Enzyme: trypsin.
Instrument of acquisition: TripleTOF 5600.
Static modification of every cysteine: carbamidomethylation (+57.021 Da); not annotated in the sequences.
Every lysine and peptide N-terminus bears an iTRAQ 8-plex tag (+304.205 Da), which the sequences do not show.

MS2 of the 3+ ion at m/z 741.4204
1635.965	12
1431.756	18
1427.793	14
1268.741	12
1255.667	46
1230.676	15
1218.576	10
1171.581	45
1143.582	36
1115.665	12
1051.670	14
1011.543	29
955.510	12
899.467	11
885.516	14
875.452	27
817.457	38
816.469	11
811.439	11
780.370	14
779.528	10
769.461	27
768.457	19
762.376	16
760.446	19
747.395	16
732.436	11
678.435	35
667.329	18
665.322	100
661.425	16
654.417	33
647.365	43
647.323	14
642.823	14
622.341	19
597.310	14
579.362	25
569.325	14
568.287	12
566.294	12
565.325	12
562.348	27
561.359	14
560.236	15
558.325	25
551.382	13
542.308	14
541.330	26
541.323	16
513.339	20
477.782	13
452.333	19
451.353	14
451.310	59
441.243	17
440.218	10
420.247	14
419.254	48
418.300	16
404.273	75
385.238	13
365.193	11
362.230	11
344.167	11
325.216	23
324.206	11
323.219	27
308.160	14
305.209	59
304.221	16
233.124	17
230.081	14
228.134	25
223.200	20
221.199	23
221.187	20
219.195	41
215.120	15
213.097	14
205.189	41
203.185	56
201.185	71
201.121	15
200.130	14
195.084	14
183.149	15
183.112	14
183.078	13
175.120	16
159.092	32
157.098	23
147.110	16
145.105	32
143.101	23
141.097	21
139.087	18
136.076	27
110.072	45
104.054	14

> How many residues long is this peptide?
Residue count: 14.

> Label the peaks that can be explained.
451.310: y1, 579.362: y2, 678.435: y3, 1051.670: y6, 1268.741: y8, 404.273: b1, 647.365: b3, 760.446: b4, 817.457: b5, 1011.543: b7, 1171.581: b8, 642.823: b9²⁺, 1431.756: b10, 561.359: y2-H2O, 562.348: y2-NH3, 661.425: y3-NH3, 1143.582: a8, 365.193: int. LGHG, 110.072: immonium H, 305.209: whole tag

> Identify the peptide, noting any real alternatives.
VQDLGHGCIFLVQK (near certain, 99%)